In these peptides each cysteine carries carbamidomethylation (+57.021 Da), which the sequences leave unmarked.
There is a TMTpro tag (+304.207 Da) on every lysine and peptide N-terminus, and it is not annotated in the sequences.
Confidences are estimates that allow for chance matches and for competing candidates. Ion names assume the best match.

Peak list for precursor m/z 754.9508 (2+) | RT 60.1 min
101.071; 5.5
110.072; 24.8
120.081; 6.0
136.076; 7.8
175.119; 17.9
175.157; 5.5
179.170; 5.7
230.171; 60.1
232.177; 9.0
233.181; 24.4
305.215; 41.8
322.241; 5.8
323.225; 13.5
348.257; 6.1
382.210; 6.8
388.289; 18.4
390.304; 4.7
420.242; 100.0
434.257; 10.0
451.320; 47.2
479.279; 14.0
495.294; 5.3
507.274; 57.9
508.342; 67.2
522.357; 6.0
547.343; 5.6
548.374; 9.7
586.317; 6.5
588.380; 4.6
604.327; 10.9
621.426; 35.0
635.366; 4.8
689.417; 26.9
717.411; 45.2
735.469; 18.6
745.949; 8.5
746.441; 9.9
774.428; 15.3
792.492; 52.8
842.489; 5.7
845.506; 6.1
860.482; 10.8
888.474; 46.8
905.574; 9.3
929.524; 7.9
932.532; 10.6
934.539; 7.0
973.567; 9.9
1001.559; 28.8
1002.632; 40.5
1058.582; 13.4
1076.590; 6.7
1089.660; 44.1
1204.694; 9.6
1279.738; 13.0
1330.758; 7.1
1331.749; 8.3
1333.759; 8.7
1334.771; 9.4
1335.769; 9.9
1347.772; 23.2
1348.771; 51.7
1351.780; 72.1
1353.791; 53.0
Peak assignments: intact tag 305.215; int(PIGN) 382.210; b1 420.242; y1 451.320; a2 479.279; int(PIGNL) 495.294; b2 507.274; y2 508.342; b3-H2O 586.317; b3 604.327; y3 621.426; a4 689.417; b4 717.411; y4 735.469; p-H2O^2 745.949; p-NH3^2 746.441; b5 774.428; y5 792.492; a6 860.482; b6 888.474; y6 905.574; a7 973.567; b7 1001.559; y7 1002.632; b8 1058.582; y8 1089.660
Peptide candidates:
- DSPIGNLGK	0.99
Modified residues: only the fixed ones
Elemental formula: C54[13C]14H115N13[15N]4O20
Explained intensity: 58%
Cleavages seen: 8 of 8
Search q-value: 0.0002
Species: Homo sapiens
Neutral mass: 1507.887 Da

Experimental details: The sample: organism: Homo sapiens; influenza A virus; strain: A549; material: cells; fraction: F13. The peptides come from proteins digested with trypsin. The experiment used HCD for fragmentation.